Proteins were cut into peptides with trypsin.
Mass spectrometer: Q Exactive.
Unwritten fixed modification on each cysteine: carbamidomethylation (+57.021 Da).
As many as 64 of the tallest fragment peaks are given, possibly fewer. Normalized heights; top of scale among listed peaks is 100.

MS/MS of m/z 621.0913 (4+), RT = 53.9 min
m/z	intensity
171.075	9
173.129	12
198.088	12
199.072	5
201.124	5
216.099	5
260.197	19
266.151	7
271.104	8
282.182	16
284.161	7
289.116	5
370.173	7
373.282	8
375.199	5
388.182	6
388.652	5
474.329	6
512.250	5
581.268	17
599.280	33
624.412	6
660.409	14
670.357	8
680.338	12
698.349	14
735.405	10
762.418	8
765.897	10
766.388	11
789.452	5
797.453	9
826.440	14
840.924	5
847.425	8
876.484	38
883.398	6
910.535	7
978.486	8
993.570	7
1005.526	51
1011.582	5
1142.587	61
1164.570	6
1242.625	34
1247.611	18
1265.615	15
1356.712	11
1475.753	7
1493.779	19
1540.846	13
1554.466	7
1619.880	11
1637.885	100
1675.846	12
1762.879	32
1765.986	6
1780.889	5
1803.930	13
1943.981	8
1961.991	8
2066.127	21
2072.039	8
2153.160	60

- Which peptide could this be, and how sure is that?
  QSISGGSVKPALLTHESEWTLLK (confidence 99%)

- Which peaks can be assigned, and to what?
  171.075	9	?
173.129	12	int. SI-CO
198.088	12	b2-H2O
199.072	5	b2-NH3
201.124	5	int. SI
216.099	5	b2
260.197	19	y2
266.151	7	?
271.104	8	?
282.182	16	int. PAL
284.161	7	?
289.116	5	int. SGGS
370.173	7	?
373.282	8	y3
375.199	5	?
388.182	6	?
388.652	5	?
474.329	6	y4
512.250	5	b6-H2O
581.268	17	?
599.280	33	b7-H2O
624.412	6	?
660.409	14	y5
670.357	8	?
680.338	12	?
698.349	14	b8-H2O
735.405	10	y12²⁺
762.418	8	?
765.897	10	?
766.388	11	?
789.452	5	y6
797.453	9	?
826.440	14	b9-H2O
840.924	5	?
847.425	8	?
876.484	38	y7
883.398	6	?
910.535	7	?
978.486	8	?
993.570	7	?
1005.526	51	y8
1011.582	5	?
1142.587	61	y9
1164.570	6	?
1242.625	34	?
1247.611	18	?
1265.615	15	?
1356.712	11	y11
1475.753	7	?
1493.779	19	?
1540.846	13	y13
1554.466	7	?
1619.880	11	y14-H2O
1637.885	100	y14
1675.846	12	?
1762.879	32	?
1765.986	6	y15
1780.889	5	?
1803.930	13	b18-H2O
1943.981	8	?
1961.991	8	?
2066.127	21	y19
2072.039	8	?
2153.160	60	y20

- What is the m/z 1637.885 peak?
  Peak at m/z 1637.885, assigned y14: the last 14 residues (PALLTHESEWTLLK), charge 1+.

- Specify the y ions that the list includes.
  y2, y3, y4, y5, y6, y7, y8, y9, y11, y12, y13, y14, y15, y19 and y20.

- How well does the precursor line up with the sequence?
  theoretical_mz=621.0891; error=+3.5 ppm.

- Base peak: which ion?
  Identity of m/z 1637.885: y14 - the last 14 residues (PALLTHESEWTLLK), charge 1+.